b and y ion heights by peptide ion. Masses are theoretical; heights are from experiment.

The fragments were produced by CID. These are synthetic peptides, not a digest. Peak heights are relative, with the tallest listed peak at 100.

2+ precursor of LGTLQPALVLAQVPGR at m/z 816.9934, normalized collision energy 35
272.160; 2 "b3",
329.193; 14 "y3",
385.245; 2 "b4",
428.262; 8 "y4",
513.303; 14 "b5",
556.320; 7 "y5",
560.846; 2 "y11²⁺",
624.875; 2 "y12²⁺",
627.357; 12 "y6",
681.393; 2 "b7",
740.441; 16 "y7",
794.477; 6 "b8",
839.510; 13 "y8",
893.545; 6 "b9",
952.594; 4 "y9",
1006.630; 6 "b10",
1023.631; 3 "y10",
1077.667; 4 "b11",
1120.684; 100 "y11",
1205.725; 7 "b12",
1248.742; 11 "y12",
1304.794; 17 "b13"

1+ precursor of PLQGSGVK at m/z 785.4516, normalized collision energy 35
303.203; 8 "y3",
339.203; 55 "b3",
390.235; 24 "y4",
396.224; 10 "b4",
447.256; 74 "y5",
483.256; 25 "b5",
540.278; 31 "b6",
575.315; 53 "y6",
639.346; 100 "b7",
688.399; 21 "y7"

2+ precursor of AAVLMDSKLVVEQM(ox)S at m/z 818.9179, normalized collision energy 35
253.085; 5 "y2",
355.234; 4 "b4",
381.144; 15 "y3",
408.718; 1 "b8²⁺",
475.255; 6 "y8²⁺",
486.274; 6 "b5",
510.186; 22 "y4",
514.794; 2 "b10²⁺",
518.771; 2 "y9²⁺",
564.328; 2 "b11²⁺",
576.284; 1 "y10²⁺",
601.301; 8 "b6",
609.255; 52 "y5",
628.850; 3 "b12²⁺",
641.805; 3 "y11²⁺",
688.333; 10 "b7",
692.879; 5 "b13²⁺",
698.347; 4 "y12²⁺",
708.323; 19 "y6",
747.881; 7 "y13²⁺",
766.397; 53 "b14²⁺",
783.399; 12 "y14²⁺",
929.512; 15 "b9",
949.502; 4 "y8",
1028.581; 77 "b10",
1036.534; 4 "y9",
1127.649; 100 "b11",
1151.561; 5 "y10",
1256.692; 28 "b12",
1282.602; 4 "y11",
1384.750; 9 "b13"

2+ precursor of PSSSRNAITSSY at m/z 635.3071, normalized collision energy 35
182.081; 5 "y1",
185.092; 2 "b2",
269.113; 29 "y2",
272.124; 2 "b3",
315.154; 1 "b6²⁺",
350.672; 4 "b7²⁺",
356.145; 8 "y3",
359.156; 2 "b4",
407.214; 8 "b8²⁺",
456.233; 1 "y8²⁺",
457.193; 36 "y4",
499.749; 2 "y9²⁺",
501.254; 18 "b10²⁺",
515.257; 8 "b5",
543.265; 2 "y10²⁺",
544.770; 56 "b11²⁺",
570.277; 7 "y5",
586.781; 2 "y11²⁺",
629.300; 2 "b6",
700.337; 15 "b7",
755.357; 1 "y7",
813.421; 100 "b8",
911.458; 2 "y8",
914.469; 32 "b9",
998.490; 2 "y9",
1001.501; 13 "b10",
1085.522; 8 "y10",
1088.533; 9 "b11",
1172.554; 4 "y11"

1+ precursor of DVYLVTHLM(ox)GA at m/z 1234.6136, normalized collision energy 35
378.166; 2 "b3",
407.196; 2 "y4",
491.250; 5 "b4",
544.255; 14 "y5",
590.318; 4 "b5",
645.302; 27 "y6",
691.366; 6 "b6",
744.371; 9 "y7",
828.425; 31 "b7",
857.455; 7 "y8",
941.509; 100 "b8",
1020.518; 9 "y9",
1088.544; 58 "b9",
1119.587; 12 "y10",
1145.566; 26 "b10"

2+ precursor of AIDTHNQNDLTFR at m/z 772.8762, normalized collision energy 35
300.155; 5 "b3",
322.187; 12 "y2",
383.198; 8 "y6²⁺",
390.685; 6 "b7²⁺",
401.203; 7 "b4",
423.235; 17 "y3",
504.249; 6 "y8²⁺",
505.220; 4 "b9²⁺",
536.319; 54 "y4",
538.262; 17 "b5",
561.762; 2 "b10²⁺",
572.778; 32 "y9²⁺",
612.286; 12 "b11²⁺",
623.302; 100 "y10²⁺",
651.346; 21 "y5",
652.305; 36 "b6",
680.816; 67 "y11²⁺",
685.820; 5 "b12²⁺",
737.358; 27 "y12²⁺",
765.389; 24 "y6",
780.363; 2 "b7",
893.448; 45 "y7",
894.406; 21 "b8",
1007.490; 93 "y8",
1009.433; 39 "b9",
1122.517; 10 "b10",
1144.549; 20 "y9",
1223.565; 7 "b11",
1245.597; 5 "y10",
1360.624; 10 "y11",
1370.634; 6 "b12"

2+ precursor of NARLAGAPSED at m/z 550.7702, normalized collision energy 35
263.087; 2 "y2",
327.688; 2 "b7²⁺",
342.188; 3 "b3",
376.214; 3 "b8²⁺",
419.730; 2 "b9²⁺",
447.172; 77 "y4",
455.272; 5 "b4",
458.230; 4 "y9²⁺",
484.251; 26 "b10²⁺",
493.749; 5 "y10²⁺",
518.209; 12 "y5",
526.310; 23 "b5",
575.231; 10 "y6",
583.331; 11 "b6",
646.268; 6 "y7",
654.368; 100 "b7",
751.421; 14 "b8",
759.352; 13 "y8",
838.453; 5 "b9",
915.453; 3 "y9",
967.496; 2 "b10"

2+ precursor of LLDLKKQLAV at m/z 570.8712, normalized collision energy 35
189.123; 5 "y2",
227.175; 1 "b2",
302.207; 3 "y3",
342.202; 4 "b3",
356.242; 5 "b6²⁺",
400.274; 2 "y7²⁺",
420.271; 3 "b7²⁺",
430.266; 5 "y4",
455.286; 11 "b4",
457.787; 10 "y8²⁺",
476.813; 26 "b8²⁺",
512.332; 100 "b9²⁺",
514.329; 2 "y9²⁺",
558.361; 16 "y5",
583.381; 45 "b5",
711.476; 25 "b6",
839.535; 11 "b7",
952.619; 15 "b8",
1023.656; 4 "b9"

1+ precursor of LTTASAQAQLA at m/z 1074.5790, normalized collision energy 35
530.293; 5 "y5",
545.293; 2 "b6",
601.330; 3 "y6",
673.352; 7 "b7",
688.362; 4 "y7",
744.389; 15 "b8",
759.400; 3 "y8",
860.447; 8 "y9",
872.447; 38 "b9",
961.495; 1 "y10",
985.531; 100 "b10"

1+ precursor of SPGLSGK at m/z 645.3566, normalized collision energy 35
185.092; 2 "b2",
204.134; 5 "y2",
242.114; 12 "b3",
291.166; 58 "y3",
355.198; 21 "b4",
404.250; 34 "y4",
442.230; 27 "b5",
461.272; 100 "y5",
499.251; 30 "b6",
558.325; 20 "y6"

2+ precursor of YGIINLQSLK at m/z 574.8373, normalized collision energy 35
221.092; 12 "b2",
260.197; 3 "y2",
334.176; 38 "b3",
347.229; 22 "y3",
408.253; 3 "y7²⁺",
447.260; 16 "b4",
464.795; 14 "y8²⁺",
475.287; 23 "y4",
493.306; 3 "y9²⁺",
561.303; 9 "b5",
588.372; 16 "y5",
674.387; 6 "b6",
702.414; 78 "y6",
802.446; 9 "b7",
815.499; 100 "y7",
889.478; 3 "b8",
928.583; 13 "y8",
985.604; 13 "y9",
1002.562; 5 "b9"

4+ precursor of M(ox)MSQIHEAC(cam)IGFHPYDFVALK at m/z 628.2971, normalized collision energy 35
279.083; 21 "b2",
372.662; 14 "b6²⁺",
428.234; 7 "y7²⁺",
437.183; 14 "b7²⁺",
476.761; 64 "y8²⁺",
494.174; 7 "b4",
520.225; 21 "b13³⁺",
522.931; 7 "y13³⁺",
545.290; 21 "y9²⁺",
552.717; 14 "b9²⁺",
577.371; 21 "y5",
589.624; 7 "y15³⁺",
607.258; 36 "b5",
609.259; 29 "b10²⁺",
618.824; 29 "y10²⁺",
645.273; 14 "b16³⁺",
647.335; 36 "y11²⁺",
673.005; 36 "y17³⁺",
692.398; 14 "y6",
694.295; 14 "b17³⁺",
703.877; 14 "y12²⁺",
715.691; 21 "y18³⁺",
727.318; 14 "b18³⁺",
750.997; 14 "b19³⁺",
779.834; 36 "b13²⁺",
783.892; 43 "y13²⁺",
788.692; 50 "b20³⁺",
819.411; 79 "y14²⁺",
828.360; 29 "b14²⁺",
855.461; 14 "y7",
883.932; 64 "y15²⁺",
952.514; 100 "y8",
967.405; 7 "b16²⁺",
1009.004; 14 "y17²⁺",
1040.939; 29 "b17²⁺",
1090.474; 14 "b18²⁺",
1125.992; 29 "b19²⁺"